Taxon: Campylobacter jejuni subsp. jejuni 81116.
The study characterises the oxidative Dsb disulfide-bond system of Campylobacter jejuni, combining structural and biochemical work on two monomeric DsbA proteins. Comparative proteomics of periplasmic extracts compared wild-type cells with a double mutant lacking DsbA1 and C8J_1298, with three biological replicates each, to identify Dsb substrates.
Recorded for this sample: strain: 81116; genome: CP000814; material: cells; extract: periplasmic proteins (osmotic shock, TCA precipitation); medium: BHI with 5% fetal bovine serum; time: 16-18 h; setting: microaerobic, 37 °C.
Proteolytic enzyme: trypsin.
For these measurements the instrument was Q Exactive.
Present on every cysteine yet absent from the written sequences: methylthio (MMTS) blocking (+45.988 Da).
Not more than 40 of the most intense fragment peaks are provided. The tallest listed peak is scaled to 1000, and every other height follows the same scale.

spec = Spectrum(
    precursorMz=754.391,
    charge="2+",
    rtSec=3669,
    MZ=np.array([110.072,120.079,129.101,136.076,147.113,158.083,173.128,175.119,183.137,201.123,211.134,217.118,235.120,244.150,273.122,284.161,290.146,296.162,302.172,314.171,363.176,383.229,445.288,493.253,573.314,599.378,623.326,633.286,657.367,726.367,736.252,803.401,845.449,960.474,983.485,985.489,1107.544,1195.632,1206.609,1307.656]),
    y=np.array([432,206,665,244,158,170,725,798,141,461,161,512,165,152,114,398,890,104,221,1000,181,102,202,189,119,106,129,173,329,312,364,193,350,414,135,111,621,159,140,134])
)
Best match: SITVFDSTPDAAKR 0.99
PTMs: none
Formula: C65H106N18O23
Monoisotopic mass: 1506.7678 Da
Intensity explained: 42%
Neutral mass: 1506.767 Da
Stretches of unproven order: S1-I2, S7-T8, P9-D10, A11-K13
Interpreted peaks:
175.12: y1 +R
445.29: y4 +AAK
657.37: y6 +PD
845.45: y8 +ST
960.47: y9 +D
1107.54: y10 +F
1206.61: y11 +V
1307.66: y12 +T
201.12: b2 +SI
302.17: b3 +T
284.16: b3-H2O
383.23: b4-H2O
173.13: a2
120.08: F immonium